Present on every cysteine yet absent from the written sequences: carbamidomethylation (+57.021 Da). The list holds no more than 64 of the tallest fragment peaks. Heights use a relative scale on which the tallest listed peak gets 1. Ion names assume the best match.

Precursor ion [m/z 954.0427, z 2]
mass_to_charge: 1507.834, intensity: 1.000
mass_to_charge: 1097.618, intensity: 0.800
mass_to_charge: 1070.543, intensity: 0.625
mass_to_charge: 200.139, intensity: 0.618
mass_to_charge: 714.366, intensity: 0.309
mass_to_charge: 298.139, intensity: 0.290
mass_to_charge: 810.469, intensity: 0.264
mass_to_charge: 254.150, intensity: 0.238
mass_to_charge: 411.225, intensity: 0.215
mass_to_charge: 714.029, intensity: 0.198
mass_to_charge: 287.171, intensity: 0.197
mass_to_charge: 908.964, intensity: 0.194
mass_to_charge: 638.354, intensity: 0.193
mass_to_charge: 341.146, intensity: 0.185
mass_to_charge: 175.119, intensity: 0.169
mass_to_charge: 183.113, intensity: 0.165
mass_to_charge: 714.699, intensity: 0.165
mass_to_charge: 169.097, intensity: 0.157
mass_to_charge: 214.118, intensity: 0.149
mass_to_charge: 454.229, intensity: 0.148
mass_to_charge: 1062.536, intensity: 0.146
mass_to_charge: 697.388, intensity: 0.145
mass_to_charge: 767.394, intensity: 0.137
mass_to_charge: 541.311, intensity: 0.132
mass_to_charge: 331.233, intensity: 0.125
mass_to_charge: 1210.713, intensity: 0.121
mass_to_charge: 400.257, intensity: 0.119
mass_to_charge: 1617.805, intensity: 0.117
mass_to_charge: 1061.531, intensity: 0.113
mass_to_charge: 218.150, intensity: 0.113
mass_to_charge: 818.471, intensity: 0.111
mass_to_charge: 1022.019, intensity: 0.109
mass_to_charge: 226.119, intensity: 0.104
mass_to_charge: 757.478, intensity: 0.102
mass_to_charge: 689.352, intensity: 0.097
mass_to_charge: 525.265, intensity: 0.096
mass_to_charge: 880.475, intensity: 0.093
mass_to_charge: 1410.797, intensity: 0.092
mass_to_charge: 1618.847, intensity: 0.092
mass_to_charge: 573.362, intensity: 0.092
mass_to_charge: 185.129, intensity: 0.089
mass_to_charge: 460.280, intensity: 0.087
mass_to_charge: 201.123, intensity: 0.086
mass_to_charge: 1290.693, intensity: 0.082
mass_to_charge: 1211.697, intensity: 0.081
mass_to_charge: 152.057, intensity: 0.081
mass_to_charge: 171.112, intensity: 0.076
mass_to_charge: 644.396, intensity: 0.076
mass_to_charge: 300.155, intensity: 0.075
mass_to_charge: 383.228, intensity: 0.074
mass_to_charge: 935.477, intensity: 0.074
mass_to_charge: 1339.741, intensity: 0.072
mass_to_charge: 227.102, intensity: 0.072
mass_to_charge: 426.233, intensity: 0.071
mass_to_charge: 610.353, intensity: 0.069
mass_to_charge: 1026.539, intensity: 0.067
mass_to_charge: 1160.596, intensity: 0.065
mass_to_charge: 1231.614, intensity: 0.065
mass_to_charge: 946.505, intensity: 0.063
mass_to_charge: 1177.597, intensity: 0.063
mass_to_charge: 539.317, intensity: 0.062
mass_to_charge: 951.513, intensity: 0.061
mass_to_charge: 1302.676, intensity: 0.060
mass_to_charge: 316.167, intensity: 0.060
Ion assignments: 1507.834 y14; 1097.618 y10; 200.139 y2-H2O; 298.139 PAE internal; 810.469 b8; 254.150 b3-H2O; 411.225 PAEI internal; 287.171 SAK internal; 638.354 PQDIAL internal; 341.146 PQD internal; 183.113 b2-H2O; 454.229 IPQD internal; 697.388 b7; 331.233 y3; 1210.713 y11; 400.257 b4; 218.150 y2; 818.471 y15(2+); 757.478 y7; 525.265 PQDIA internal; 1410.797 y13; 573.362 y5; 460.280 y4; 201.123 b2; 644.396 y6; 300.155 DIA internal; 383.228 b4-NH3; 1339.741 y12; 426.233 KPAE internal
Candidates, best first:
#1 ISAKPAEIPQDIALELAK	high
Modified residues: none | Theoretical neutral mass: 1906.0775 Da | Error: -3.5 ppm | Share of listed intensity explained: 58% | Bonds covered: 13 of 17 | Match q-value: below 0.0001 | Source protein: Parvulin-like PPIase (SPO2456, Q5LQN2) | Protein positions: 327-344

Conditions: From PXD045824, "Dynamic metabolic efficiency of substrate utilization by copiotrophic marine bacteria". Species listed for the study: Alteromonas macleodii and Ruegeria pomeroyi DSS-3. Sample details: strain: DSS-3; material: cells; medium: glucose + acetate. Cleaved with trypsin. Instrument for these spectra: Orbitrap Fusion.